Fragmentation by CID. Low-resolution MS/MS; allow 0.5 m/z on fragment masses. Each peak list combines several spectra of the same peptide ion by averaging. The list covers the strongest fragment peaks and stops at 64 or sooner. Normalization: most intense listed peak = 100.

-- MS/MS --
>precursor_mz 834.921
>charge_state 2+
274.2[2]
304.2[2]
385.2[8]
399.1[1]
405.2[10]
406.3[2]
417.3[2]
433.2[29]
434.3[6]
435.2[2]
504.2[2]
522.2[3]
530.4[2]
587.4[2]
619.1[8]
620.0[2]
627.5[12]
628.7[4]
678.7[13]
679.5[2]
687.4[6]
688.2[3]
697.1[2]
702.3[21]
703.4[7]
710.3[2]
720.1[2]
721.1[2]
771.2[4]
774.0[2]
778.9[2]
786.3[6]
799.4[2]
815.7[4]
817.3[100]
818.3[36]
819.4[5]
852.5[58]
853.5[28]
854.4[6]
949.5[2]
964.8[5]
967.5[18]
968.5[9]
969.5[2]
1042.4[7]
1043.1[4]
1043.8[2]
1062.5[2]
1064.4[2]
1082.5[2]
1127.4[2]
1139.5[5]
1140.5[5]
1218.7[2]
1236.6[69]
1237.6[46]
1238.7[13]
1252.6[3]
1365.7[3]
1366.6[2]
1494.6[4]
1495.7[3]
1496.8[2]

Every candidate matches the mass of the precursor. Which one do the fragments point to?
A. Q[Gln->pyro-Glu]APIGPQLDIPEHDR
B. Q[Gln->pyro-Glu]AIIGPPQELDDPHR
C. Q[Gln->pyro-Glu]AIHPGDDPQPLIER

C = Q[Gln->pyro-Glu]AIHPGDDPQPLIER. Match counts for b and y ions: 1 for A, 2 for B and 20 for C.

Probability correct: 99%
What each peak is:
304.2: y2
417.3: y3
627.5: y5
852.5: y7
967.5: y8
1236.6: y11
687.4: y12^2+
433.2: b4
702.3: b7
817.3: b8
1042.4: b10
1252.6: b12
1365.7: b13
1494.6: b14
949.5: y8-H2O
799.4: b8-H2O
405.2: a4
434.3: b4 isotope
703.4: b7 isotope
818.3: b8 isotope
853.5: y7 isotope
968.5: y8 isotope
1237.6: y11 isotope
1366.6: b13 isotope
1495.7: b14 isotope